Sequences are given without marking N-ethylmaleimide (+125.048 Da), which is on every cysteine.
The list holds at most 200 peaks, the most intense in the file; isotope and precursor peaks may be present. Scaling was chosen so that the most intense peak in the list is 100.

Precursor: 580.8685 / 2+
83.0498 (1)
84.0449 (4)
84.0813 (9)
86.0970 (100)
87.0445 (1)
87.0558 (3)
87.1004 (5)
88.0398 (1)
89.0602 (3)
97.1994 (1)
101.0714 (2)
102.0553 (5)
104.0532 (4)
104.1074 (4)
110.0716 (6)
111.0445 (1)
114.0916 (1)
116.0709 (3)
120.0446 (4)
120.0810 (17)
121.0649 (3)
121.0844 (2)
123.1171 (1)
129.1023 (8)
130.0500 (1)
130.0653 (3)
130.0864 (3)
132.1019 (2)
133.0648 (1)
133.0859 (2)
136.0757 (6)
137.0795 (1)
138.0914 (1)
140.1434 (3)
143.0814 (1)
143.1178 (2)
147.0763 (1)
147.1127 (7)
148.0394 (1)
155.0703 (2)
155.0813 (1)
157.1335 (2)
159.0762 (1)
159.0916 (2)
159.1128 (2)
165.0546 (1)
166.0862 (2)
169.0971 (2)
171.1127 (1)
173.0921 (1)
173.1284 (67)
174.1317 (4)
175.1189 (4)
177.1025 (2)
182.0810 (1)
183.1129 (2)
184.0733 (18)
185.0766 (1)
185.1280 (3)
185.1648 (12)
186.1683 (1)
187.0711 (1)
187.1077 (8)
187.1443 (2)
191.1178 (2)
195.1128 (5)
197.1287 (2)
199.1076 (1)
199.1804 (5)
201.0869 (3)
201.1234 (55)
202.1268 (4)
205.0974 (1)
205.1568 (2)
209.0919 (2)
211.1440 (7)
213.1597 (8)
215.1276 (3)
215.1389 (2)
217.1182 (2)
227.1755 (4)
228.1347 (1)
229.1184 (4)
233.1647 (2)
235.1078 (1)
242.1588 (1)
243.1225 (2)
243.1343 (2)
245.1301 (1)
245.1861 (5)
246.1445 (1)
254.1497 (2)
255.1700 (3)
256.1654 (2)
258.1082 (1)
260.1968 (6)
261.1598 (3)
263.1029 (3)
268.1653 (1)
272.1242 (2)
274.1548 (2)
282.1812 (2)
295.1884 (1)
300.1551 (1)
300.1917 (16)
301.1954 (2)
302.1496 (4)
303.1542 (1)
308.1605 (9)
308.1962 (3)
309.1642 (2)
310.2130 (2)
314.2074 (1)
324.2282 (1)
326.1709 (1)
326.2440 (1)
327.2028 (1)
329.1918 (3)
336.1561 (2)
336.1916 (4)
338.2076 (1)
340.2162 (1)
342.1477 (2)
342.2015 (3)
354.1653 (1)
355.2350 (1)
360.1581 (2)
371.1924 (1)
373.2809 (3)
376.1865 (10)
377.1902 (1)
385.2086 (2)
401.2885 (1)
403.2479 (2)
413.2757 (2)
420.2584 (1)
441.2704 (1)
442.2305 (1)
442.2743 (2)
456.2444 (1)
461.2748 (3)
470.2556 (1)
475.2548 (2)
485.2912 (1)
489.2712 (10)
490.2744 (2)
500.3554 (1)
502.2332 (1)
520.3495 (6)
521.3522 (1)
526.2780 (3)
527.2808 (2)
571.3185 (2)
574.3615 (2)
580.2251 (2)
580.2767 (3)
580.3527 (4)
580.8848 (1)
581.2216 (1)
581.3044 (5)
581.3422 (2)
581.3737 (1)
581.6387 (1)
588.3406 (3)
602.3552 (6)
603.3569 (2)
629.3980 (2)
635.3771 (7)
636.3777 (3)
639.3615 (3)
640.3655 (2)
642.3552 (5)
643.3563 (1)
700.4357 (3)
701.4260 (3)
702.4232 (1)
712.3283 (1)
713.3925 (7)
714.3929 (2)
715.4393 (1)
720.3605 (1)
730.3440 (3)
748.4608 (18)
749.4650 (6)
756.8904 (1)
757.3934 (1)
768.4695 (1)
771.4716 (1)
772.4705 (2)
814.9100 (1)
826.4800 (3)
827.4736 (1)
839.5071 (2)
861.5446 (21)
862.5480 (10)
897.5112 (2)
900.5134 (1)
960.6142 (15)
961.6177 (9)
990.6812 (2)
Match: SLVLLDFLIK (high)
PTMs: none | Matched intensity: 58% | Bonds covered: 8 of 9 | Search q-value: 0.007 | Protein match: ENTH domain-containing protein (epn-1, Q9BI71) | Residues: 77-86 | Precursor neutral mass: 1159.722 Da | Order not fixed by the main ion series: S1-L2
Peaks accounted for: 86.0970 imm. L/I, 173.1284 a2, 201.1234 b2, 861.5446 y7, 748.4608 y6, 120.0810 imm. F, 300.1917 b3, 960.6142 y8, 185.1648 internal-LV-CO, 862.5480 y7 isotope, 376.1865 internal-LDF, 489.2712 internal-LLDF, 961.6177 y8 isotope, 84.0813 imm. K-NH3, 129.1023 y1-H2O, 213.1597 internal-LV, 635.3771 y5, 147.1127 y1, 520.3495 y4, 260.1968 y2, 749.4650 y6 isotope, 87.1004 imm. L/I isotope, 199.1804 internal-LL-CO, 227.1755 internal-LL, 229.1184 internal-LD, 202.1268 b2 isotope, 174.1317 a2 isotope, 342.2015 internal-LLD, 130.0864 y1-NH3, 373.2809 y3, 261.1598 internal-FL, 636.3777 y5 isotope, 263.1029 internal-DF, 183.1129 b2-H2O, 121.0844 imm. F isotope, 301.1954 b3 isotope, 282.1812 b3-H2O, 490.2744 internal-LLDF isotope, 233.1647 internal-FL-CO, 413.2757 b4, 521.3522 y4 isotope, 377.1902 internal-LDF isotope, 441.2704 internal-VLLD, 186.1683 internal-LV-CO isotope, 235.1078 internal-DF-CO, 88.0398 imm. D, 326.2440 internal-LVL

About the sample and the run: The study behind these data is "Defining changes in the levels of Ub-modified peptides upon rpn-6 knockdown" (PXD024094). Origin (species): Caenorhabditis elegans. The sample: material: whole worms; genotype: wild type; time: day 5 of adulthood; extract: diGly (K-ε-GG) peptide enrichment; treatment: vector RNAi (control). Proteins were subjected to digestion with trypsin. The instrument in this experiment was Q Exactive HF; ions were fragmented by HCD.